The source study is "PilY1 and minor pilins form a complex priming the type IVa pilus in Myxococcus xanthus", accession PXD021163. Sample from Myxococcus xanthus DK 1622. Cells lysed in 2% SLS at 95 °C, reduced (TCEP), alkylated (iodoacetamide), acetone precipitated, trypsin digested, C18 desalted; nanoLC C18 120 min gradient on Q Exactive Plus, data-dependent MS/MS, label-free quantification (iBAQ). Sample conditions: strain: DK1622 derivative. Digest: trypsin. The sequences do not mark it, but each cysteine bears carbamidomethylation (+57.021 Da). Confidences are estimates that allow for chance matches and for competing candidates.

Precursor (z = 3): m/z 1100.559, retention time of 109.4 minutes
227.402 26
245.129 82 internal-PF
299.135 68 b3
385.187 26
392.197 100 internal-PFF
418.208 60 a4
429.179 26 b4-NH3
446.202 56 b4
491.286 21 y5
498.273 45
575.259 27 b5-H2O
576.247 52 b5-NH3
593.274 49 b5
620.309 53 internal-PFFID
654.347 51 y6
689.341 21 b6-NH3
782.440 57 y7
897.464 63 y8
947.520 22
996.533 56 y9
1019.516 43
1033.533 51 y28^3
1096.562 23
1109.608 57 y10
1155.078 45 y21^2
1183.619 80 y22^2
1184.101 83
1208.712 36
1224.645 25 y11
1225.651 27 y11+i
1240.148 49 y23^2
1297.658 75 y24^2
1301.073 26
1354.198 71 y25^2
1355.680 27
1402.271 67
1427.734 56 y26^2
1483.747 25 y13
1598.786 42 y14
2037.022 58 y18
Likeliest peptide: SNPFFIDLGGSKPVELDMQDLVDKYSSIGK
Match confidence: 0.98
Could also be: none found
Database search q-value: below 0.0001 | Organism: Myxococcus xanthus | Neutral mass: 3298.655 Da | Residues the ladder does not order: S1-N2, G10-K12, P13-L16, M18-Q19, S26-K30